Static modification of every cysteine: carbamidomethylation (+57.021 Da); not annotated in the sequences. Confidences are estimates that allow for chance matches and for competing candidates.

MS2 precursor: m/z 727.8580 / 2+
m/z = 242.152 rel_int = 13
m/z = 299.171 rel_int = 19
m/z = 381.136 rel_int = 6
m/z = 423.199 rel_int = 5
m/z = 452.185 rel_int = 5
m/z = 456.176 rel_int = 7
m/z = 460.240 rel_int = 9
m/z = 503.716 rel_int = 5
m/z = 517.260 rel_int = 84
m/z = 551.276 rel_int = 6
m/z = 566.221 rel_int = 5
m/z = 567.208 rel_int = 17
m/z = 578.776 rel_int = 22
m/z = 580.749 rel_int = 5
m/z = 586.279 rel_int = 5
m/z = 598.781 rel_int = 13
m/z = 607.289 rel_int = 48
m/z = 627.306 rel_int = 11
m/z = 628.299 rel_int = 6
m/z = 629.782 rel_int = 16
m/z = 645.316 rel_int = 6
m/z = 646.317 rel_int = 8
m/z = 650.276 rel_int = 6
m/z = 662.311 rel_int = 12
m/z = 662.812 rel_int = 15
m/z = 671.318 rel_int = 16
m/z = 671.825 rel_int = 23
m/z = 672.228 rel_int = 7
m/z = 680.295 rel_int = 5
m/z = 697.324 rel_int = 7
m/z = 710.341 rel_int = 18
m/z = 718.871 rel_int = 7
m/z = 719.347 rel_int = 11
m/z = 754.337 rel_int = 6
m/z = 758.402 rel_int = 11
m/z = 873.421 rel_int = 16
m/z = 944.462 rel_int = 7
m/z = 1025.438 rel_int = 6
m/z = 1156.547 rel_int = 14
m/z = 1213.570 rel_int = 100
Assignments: b2+ at 242.152, b3+ at 299.171, y4+ at 460.240, y5+ at 517.260, y11++ at 578.776, y12-NH3++ at 598.781, y12++ at 607.289, y6-H2O+ at 627.306, y6-NH3+ at 628.299, y6+ at 645.316, y13-H2O++ at 662.311, y13-NH3++ at 662.812, y13++ at 671.318, y13++ iso1 at 671.825, b7-NH3+ at 680.295, precursor-NH3++ at 719.347, y7+ at 758.402, y8+ at 873.421, y9+ at 944.462, y11+ at 1156.547, y12+ at 1213.570
Candidates:
- LQGPDADLQGPESK	99%
Monoisotopic mass: 1453.7049 Da
Error: -2.4 ppm
Intensity explained: 76%
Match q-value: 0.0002
Neutral mass: 1453.701 Da
Stretches of unproven order: P4-D5, P11-K14

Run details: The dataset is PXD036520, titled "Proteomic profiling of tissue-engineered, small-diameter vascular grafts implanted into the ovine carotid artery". Derived from Ovis aries. Protein cleavage by trypsin. The measurements were made on timsTOF Pro.